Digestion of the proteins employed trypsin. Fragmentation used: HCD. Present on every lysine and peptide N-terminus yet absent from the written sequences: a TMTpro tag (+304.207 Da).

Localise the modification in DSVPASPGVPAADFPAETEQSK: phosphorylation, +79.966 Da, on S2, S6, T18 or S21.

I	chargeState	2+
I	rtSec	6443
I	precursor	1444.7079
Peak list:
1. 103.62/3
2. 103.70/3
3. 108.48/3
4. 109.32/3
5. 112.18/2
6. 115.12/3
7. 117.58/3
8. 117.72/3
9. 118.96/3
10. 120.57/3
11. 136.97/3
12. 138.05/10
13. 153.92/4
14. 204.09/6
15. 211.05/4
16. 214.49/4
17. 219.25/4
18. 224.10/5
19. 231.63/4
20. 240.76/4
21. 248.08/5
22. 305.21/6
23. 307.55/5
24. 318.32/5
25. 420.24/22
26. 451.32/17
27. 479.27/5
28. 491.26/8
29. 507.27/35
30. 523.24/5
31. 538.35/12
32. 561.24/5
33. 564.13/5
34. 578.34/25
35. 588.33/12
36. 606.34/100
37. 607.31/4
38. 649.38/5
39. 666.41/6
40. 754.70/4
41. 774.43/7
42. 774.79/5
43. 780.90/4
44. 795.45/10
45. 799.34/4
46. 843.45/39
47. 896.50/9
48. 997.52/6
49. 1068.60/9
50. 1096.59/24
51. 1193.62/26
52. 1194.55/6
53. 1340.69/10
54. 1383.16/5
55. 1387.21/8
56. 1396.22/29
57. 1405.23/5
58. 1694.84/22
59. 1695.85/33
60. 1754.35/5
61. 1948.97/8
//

The modified residue is S6: DSVPAS[Phospho]PGVPAADFPAETEQSK. Looking at b2 at 507.27, b3 at 606.34 and b5 at 774.43, the match is with S6, not with S2. Supporting ion data: y5 at 896.50 and y9 at 1340.69. Fit: S6, not T18. S6 fits y2 at 538.35, y4 at 795.45 and y9 at 1340.69; the alternative, S21, fails to.

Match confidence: secure
Assigned peaks: {"cleaved tag": 305.21, "b1": 420.24, "y1": 451.32, "a2": 479.27, "b2": 507.27, "y2": 538.35, "a3": 578.34, "b3-H2O": 588.33, "b3": 606.34, "y3-NH3": 649.38, "y3": 666.41, "b5": 774.43, "y4": 795.45, "b6-H3PO4": 843.45, "y5": 896.50, "b8-H3PO4": 997.52, "y8": 1193.62, "y9": 1340.69, "y13": 1694.84, "y13 iso1": 1695.85}